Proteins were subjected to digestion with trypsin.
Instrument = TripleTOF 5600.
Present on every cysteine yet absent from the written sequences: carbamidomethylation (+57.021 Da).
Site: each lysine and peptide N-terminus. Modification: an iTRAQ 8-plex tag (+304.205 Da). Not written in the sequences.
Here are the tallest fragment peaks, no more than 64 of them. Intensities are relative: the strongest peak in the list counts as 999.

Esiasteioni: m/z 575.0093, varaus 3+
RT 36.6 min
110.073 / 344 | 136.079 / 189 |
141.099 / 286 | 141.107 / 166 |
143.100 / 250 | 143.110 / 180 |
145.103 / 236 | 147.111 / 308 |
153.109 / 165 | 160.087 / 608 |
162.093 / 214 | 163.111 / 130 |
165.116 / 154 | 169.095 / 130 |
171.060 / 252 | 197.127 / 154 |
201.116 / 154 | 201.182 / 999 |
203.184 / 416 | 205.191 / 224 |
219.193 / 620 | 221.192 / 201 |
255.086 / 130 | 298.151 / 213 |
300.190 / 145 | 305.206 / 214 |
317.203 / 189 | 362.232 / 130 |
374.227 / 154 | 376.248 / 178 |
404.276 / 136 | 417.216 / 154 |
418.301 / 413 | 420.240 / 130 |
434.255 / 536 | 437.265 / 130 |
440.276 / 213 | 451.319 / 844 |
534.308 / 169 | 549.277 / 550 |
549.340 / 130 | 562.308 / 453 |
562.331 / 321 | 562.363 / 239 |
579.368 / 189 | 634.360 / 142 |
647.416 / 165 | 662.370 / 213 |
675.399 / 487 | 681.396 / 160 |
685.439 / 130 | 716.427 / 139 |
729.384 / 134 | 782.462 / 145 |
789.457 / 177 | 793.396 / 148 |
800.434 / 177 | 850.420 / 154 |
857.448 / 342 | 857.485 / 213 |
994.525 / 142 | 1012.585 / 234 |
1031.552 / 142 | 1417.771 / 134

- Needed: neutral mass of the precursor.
  From (m/z − 1.00728) × 3 we get 1722.006 Da.

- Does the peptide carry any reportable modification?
  No modification to report.

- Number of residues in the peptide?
  The peptide has 9 residues.

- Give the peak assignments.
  {"451.319": "y1 +K", "579.368": "y2 +Q", "434.255": "b1 +E", "562.308": "b2 +Q", "675.399": "b3 +L", "1031.552": "b6 +LDQ", "534.308": "a2"}

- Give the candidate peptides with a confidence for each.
  EQLLDQLQK [very strong]

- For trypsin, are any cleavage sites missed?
  There are none.

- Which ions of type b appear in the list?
  b1, b2, b3 and b6.